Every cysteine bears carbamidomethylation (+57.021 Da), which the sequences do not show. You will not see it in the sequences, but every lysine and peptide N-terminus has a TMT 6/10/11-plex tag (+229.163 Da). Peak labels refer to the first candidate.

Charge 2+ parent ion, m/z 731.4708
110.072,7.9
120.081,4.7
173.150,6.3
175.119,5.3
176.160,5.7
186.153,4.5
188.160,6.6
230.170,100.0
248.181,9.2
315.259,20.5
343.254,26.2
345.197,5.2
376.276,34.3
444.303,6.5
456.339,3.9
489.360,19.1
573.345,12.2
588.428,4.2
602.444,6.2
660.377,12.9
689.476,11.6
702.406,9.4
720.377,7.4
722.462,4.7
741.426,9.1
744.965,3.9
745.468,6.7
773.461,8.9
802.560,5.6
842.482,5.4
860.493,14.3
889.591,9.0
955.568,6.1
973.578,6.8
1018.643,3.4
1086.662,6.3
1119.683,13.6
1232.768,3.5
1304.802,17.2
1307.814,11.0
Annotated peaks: 376.276: y1, 489.360: y2, 602.444: y3, 689.476: y4, 802.560: y5, 889.591: y6, 1018.643: y7, 1119.683: y8, 343.254: b1, 444.303: b2, 573.345: b3, 660.377: b4, 773.461: b5, 860.493: b6, 973.578: b7, 1086.662: b8, 842.482: b6-H2O, 955.568: b7-H2O, 315.259: a1, 745.468: a5, 722.462: prec-H2O^2, 230.170: intact tag
Peptide: ITESLSLLK
Assignment confidence: near certain, 98%
Modifications: only the fixed ones
Monoisotopic mass: 1460.9220 Da
Precursor mass error: +3.5 ppm
Intensity explained: 73%
Measured neutral mass: 1460.927 Da
Residues whose order the peaks leave open: none

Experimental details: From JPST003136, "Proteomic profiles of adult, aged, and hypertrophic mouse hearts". The sample is from Mus musculus. The study examines how protein isoform usage in the mouse heart changes with age and with isoproterenol-induced pathological hypertrophy, compared with the fetal gene program. Adult and aged mice of both sexes received saline or isoproterenol by osmotic pump for 7 or 14 days. Left ventricle proteomes were multiplexed with TMT 10-plex. Recorded for this sample: strain: C57BL/6J; material: heart left ventricle. Peptides were produced with trypsin as the protease. Data were collected with HCD fragmentation on Q Exactive.